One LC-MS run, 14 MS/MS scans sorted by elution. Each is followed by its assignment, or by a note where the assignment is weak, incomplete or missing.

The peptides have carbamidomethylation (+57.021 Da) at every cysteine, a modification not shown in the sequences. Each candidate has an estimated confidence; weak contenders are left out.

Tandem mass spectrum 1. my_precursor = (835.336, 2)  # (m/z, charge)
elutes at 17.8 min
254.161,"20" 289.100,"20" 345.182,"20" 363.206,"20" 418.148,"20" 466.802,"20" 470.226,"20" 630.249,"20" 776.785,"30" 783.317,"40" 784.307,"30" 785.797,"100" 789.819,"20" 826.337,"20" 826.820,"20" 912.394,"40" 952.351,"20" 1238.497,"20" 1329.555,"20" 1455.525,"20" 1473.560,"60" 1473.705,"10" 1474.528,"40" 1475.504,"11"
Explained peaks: 785.797 is y13(2+); 1473.560 is y12; 783.317 is y6; 776.785 is y13-H2O(2+); 289.100 is int CQ; 345.182 is y3-NH3; 470.226 is b5; 630.249 is b6; 826.337 is precursor-H2O(2+); 826.820 is precursor-NH3(2+); 1455.525 is y12-H2O
Putative IDs:
#1 VPGSECQECTCTNK (90%)
Matched intensity: 56%

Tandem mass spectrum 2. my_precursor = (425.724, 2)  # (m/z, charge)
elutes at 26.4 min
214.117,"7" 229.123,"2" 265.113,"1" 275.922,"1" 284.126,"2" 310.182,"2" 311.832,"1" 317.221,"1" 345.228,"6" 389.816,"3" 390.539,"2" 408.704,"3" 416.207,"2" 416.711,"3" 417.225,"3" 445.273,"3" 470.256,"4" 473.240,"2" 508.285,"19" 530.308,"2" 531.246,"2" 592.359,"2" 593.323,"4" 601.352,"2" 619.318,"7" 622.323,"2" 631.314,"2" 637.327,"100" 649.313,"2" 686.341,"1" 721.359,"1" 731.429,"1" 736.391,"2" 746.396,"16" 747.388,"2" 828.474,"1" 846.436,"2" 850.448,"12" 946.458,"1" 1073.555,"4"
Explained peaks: 637.327 is y5; 508.285 is y4; 619.318 is y5-H2O; 214.117 is b2; 736.391 is y6
Putative IDs:
#1 NVEYAVR (98%)
Matched intensity: 56%

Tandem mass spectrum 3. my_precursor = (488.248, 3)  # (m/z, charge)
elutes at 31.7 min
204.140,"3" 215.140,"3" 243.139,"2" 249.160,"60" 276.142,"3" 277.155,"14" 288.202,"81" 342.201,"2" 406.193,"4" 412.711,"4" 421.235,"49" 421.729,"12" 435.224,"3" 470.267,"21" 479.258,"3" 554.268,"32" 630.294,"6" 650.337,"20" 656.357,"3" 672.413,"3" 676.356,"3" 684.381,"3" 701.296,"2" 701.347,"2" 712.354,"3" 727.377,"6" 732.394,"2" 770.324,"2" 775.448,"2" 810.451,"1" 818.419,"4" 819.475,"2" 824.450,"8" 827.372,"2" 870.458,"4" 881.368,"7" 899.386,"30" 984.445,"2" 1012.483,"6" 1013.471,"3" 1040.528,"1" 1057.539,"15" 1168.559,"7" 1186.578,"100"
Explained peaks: 1186.578 is y10; 288.202 is y2; 249.160 is a2; 421.235 is y7(2+); 554.268 is int PANRD; 650.337 is y11(2+); 1057.539 is y9; 277.155 is b2; 1168.559 is y10-H2O; 727.377 is y6-NH3; 406.193 is b3
Putative IDs:
#1 YIETDPANRDLR (90%)
Matched intensity: 71%

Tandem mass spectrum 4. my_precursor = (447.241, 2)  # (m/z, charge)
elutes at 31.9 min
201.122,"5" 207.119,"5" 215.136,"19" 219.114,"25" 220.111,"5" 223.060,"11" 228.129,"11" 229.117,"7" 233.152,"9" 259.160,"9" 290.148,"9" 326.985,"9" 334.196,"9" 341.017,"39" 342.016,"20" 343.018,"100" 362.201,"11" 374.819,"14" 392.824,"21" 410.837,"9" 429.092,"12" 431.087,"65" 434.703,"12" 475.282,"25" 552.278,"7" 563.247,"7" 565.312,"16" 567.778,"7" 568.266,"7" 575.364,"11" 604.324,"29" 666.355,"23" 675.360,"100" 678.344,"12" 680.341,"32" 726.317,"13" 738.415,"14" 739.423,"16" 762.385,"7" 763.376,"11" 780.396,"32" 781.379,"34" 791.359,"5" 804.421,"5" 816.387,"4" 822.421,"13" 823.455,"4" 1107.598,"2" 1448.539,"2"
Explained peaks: 675.360 is y6; 604.324 is y5; 219.114 is b2; 475.282 is y4; 822.421 is y7; 362.201 is y3; 290.148 is b3; 804.421 is y7-H2O
Putative IDs:
#1 AFAELQSK (99%)
Matched intensity: 25%

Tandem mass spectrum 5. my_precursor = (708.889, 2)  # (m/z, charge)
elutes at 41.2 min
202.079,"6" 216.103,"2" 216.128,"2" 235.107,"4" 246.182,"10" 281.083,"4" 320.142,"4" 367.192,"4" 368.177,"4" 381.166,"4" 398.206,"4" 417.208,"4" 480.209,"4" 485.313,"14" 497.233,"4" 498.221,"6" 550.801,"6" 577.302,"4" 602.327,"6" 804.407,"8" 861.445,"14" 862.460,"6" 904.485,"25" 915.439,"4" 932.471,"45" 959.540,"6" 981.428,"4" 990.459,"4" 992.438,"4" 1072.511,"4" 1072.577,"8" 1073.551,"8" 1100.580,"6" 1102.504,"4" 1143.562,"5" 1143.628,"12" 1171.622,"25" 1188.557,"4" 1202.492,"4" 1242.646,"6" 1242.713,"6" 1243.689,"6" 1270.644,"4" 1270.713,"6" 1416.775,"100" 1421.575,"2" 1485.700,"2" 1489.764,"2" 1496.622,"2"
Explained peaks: 932.471 is b9; 1171.622 is b12; 904.485 is a9; 485.313 is y5; 861.445 is b8; 246.182 is y2; 804.407 is b7; 1072.577 is a11; 550.801 is b11(2+); 1100.580 is b11; 577.302 is b12-H2O(2+); 915.439 is b9-NH3
Putative IDs:
#1 RVQAFMAGAPAAVK (90%)
Matched intensity: 39%

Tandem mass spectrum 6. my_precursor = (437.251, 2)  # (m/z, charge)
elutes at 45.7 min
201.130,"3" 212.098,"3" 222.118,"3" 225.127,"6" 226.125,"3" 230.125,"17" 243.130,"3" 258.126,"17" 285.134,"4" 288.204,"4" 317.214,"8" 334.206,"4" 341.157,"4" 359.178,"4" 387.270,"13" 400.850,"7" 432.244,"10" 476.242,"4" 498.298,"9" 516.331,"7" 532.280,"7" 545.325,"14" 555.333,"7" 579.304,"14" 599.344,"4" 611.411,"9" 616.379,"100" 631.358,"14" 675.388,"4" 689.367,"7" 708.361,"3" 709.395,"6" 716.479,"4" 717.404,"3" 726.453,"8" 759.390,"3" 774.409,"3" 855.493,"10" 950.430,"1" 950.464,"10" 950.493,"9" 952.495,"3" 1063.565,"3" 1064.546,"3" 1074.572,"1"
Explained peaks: 616.379 is y5; 230.125 is a2; 258.126 is b2; 387.270 is y3; 498.298 is y4-NH3; 341.157 is b3-H2O; 359.178 is b3; 599.344 is y5-NH3; 288.204 is y2
Putative IDs:
#1 AWTQVLR (80%)

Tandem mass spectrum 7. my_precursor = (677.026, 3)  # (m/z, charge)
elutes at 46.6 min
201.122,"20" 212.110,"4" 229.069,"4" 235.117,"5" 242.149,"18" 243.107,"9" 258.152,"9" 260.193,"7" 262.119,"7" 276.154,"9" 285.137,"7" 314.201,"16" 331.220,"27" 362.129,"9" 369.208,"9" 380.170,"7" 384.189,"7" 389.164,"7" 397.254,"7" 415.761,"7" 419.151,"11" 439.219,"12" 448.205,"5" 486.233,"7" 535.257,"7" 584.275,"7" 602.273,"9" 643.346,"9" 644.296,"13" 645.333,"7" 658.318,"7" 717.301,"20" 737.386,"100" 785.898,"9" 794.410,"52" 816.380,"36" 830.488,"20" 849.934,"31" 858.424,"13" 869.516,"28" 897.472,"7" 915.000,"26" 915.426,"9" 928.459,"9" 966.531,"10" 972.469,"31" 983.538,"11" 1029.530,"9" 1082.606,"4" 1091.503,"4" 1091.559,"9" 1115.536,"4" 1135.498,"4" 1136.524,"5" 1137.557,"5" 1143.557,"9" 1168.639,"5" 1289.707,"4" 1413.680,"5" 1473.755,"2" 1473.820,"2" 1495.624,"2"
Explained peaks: 737.386 is y14(2+); 794.410 is y15(2+); 849.934 is y16-NH3(2+); 331.220 is y2; 201.122 is b2; 830.488 is y7; 858.424 is y16(2+); 1029.530 is y9-NH3; 785.898 is y15-NH3(2+); 643.346 is y5-NH3; 645.333 is y12(2+); 1473.755 is y14
Putative IDs:
#1 TVIQNPSGSVTDAVITDRR (90%)
Matched intensity: 39%

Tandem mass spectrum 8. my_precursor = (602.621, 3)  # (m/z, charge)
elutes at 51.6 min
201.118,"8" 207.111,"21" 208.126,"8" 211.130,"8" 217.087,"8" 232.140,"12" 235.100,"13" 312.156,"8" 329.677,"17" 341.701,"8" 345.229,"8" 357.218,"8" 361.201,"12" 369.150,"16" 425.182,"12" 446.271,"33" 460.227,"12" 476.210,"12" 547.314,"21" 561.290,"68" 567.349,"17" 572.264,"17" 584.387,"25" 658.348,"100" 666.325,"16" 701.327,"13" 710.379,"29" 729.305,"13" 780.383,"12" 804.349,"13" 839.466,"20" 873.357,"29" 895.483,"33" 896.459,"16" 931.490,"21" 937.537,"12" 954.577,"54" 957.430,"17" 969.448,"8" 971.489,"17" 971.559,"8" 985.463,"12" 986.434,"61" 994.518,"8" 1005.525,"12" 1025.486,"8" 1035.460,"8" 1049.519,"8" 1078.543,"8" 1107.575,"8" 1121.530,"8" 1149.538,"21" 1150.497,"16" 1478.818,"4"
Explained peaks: 658.348 is y6; 561.290 is y5; 446.271 is y4; 329.677 is y6(2+); 232.140 is y2; 345.229 is y3; 1049.519 is y9
Putative IDs:
#1 SGQEFHADLYPDTLGR (90%)
Matched intensity: 25%

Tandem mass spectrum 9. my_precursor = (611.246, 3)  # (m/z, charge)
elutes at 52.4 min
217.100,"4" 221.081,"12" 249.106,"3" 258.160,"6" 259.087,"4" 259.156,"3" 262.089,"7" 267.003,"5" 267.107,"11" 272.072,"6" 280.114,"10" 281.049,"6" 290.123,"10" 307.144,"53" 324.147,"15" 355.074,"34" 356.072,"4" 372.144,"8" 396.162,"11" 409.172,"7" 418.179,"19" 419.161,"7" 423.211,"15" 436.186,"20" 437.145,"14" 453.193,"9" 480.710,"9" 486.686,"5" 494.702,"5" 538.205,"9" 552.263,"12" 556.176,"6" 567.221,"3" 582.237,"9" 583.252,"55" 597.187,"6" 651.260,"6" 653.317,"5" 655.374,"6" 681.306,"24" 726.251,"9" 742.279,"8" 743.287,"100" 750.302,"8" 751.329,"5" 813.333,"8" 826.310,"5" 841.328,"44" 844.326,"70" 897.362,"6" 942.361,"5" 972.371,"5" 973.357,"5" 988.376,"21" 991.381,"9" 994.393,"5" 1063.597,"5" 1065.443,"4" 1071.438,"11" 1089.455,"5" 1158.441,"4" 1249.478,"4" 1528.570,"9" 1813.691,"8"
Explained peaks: 743.287 is y5; 844.326 is y6; 583.252 is y4; 307.144 is y2; 841.328 is b6; 681.306 is b5; 436.186 is y3; 418.179 is y3-H2O; 324.147 is int WH; 423.211 is b3; 437.145 is int ECF; 552.263 is b4; 267.107 is int HE; 1071.438 is b8-H2O; 726.251 is y5-NH3; 1528.570 is y11-H2O; 372.144 is y5(2+); 813.333 is a6; 419.161 is y3-NH3; 258.160 is a2; 494.702 is b7(2+); 826.310 is y6-H2O; 1089.455 is b8; 1249.478 is b9; 567.221 is y8-H2O(2+)
Putative IDs:
#1 VWHEECFTCFECK (99%)
Matched intensity: 64%

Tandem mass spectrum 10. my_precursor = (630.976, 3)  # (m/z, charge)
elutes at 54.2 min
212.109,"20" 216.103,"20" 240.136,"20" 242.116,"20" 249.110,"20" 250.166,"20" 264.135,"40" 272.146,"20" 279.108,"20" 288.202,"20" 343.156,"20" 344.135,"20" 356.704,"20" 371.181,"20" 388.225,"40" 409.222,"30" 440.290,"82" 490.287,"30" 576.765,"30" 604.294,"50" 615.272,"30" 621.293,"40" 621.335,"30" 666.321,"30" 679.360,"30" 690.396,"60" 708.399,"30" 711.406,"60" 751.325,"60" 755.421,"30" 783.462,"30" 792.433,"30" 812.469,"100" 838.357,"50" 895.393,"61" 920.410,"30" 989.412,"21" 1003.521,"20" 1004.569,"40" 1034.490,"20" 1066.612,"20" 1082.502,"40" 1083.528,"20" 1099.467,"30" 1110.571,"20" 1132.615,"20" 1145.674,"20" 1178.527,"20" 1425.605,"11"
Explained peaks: 895.393 is y9; 604.294 is b13-H2O(2+); 838.357 is y8; 388.225 is y4; 792.433 is b8; 1099.467 is y11; 666.321 is y6; 679.360 is b7; 1110.571 is b12
Putative IDs:
#1 NVAGHSIIGFGGDYDGVGR (90%)
Matched intensity: 22%

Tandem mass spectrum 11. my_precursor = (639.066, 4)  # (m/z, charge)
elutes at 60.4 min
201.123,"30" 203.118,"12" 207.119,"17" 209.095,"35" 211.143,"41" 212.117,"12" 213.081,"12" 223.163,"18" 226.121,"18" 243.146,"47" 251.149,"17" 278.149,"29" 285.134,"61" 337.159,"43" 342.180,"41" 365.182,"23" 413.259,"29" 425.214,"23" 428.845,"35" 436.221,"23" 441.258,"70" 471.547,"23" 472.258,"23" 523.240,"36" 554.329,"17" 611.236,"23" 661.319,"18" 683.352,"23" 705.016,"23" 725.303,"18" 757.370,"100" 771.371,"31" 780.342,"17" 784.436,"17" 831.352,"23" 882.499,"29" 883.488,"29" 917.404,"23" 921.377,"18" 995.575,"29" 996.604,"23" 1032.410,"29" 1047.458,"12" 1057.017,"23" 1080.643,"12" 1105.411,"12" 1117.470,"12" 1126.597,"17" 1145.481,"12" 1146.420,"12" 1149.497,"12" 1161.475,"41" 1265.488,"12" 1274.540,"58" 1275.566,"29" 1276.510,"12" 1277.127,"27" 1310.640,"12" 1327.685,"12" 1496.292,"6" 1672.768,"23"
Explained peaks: 757.370 is y7; 1274.540 is y11; 1161.475 is y10; 1032.410 is y9; 278.149 is y2; 995.575 is b9; 882.499 is b8; 1277.127 is precursor(2+); 425.214 is b4-NH3; 365.182 is y3; 436.221 is y4; 917.404 is y8
Putative IDs:
#1 AQNKPLMVIFHLEDCPHSASMK (90%)
Matched intensity: 28%

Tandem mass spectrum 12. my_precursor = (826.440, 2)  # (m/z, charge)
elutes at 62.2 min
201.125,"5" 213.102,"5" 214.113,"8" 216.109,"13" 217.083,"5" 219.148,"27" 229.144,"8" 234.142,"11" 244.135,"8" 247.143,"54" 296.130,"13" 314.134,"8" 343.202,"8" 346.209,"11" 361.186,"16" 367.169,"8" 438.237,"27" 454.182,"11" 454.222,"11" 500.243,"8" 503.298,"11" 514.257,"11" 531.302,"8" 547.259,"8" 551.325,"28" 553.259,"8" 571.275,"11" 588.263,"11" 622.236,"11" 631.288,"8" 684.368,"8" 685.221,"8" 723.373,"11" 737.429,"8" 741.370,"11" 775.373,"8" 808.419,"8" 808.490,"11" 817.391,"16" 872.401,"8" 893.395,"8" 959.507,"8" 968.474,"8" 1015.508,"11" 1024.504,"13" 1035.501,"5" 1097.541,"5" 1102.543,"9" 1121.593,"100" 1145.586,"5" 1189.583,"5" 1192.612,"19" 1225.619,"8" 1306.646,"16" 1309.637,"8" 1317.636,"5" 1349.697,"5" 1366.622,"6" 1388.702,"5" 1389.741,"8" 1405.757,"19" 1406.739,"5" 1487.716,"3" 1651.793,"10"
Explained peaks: 1121.593 is y11; 247.143 is b2; 551.325 is y5; 219.148 is a2; 438.237 is y4; 1192.612 is y12; 1405.757 is y14; 361.186 is int FVN; 1306.646 is y13; 503.298 is a5; 234.142 is y2; 346.209 is b3; 514.257 is b5-NH3; 571.275 is int PDTASV; 314.134 is int PDT; 531.302 is b5; 737.429 is y7; 217.083 is int DT; 1388.702 is y14-NH3
Putative IDs:
#1 VFVNAPDTASVIGFSK (99%)
Matched intensity: 51%

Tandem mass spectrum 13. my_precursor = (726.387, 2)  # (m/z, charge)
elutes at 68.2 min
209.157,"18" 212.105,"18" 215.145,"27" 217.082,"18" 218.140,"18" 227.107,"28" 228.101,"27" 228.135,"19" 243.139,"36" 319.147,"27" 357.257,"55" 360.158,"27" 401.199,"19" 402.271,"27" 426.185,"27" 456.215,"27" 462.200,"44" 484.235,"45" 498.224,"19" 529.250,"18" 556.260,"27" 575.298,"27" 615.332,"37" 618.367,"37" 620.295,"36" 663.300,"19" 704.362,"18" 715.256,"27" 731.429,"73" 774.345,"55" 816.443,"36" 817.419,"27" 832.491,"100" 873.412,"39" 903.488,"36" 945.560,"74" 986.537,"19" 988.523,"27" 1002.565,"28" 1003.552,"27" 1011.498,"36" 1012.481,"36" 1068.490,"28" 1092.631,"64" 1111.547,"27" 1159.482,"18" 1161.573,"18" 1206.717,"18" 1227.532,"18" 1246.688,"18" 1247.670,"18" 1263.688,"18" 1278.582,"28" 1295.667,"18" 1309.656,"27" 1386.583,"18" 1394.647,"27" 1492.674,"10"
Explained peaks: 832.491 is y8; 945.560 is y9; 731.429 is y7; 1092.631 is y10; 620.295 is b6; 228.101 is b3-H2O; 360.158 is b4; 402.271 is y4; 817.419 is b8-NH3; 1246.688 is y12-NH3; 1263.688 is y12
Putative IDs:
#1 STGNFLTLSEAIAK (90%)
Matched intensity: 28%

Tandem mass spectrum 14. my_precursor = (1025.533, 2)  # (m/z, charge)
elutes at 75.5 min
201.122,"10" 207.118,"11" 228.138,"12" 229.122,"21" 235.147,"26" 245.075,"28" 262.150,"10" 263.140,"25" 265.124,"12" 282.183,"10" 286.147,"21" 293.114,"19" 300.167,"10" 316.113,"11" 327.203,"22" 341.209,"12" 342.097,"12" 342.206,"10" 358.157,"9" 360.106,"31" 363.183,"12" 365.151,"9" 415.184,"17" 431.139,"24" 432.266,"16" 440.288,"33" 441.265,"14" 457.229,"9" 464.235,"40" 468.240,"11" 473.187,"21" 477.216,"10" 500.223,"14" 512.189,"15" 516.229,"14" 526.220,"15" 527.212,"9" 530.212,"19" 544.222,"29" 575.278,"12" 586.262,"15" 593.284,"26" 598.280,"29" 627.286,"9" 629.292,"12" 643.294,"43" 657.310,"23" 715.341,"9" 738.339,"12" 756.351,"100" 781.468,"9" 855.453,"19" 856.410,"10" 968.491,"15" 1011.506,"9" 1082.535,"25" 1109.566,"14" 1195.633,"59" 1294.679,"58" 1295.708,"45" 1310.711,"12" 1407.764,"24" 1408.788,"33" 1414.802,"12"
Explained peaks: 756.351 is y6; 1195.633 is y10; 1294.679 is y11; 643.294 is b6; 464.235 is y4; 440.288 is int IVLN; 360.106 is int DED; 593.284 is y5; 1082.535 is y9; 1407.764 is y12; 431.139 is int ADED; 327.203 is int VLN; 473.187 is int DEDL; 855.453 is b8; 530.212 is b5; 415.184 is b4; 512.189 is b5-H2O; 968.491 is y8; 738.339 is y6-H2O; 363.183 is y3; 575.278 is y5-H2O; 316.113 is int ADE
Putative IDs:
#1 VADEDLIVLNLVYETTDK (99%)
Matched intensity: 50%

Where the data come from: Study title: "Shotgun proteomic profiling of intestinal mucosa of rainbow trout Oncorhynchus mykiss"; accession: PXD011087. Taxon: Oncorhynchus mykiss. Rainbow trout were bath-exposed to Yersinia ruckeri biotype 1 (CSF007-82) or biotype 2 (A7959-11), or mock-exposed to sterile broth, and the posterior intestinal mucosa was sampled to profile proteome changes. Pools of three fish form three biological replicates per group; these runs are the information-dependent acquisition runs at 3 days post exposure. Recorded for this sample: material: posterior intestinal mucosa; treatment: mock exposure (sterile tryptic soya broth); time: 3 days post exposure; extract: FASP tryptic digest. Cleavage enzyme: trypsin. The experiment used TripleTOF 5600 as its mass spectrometer.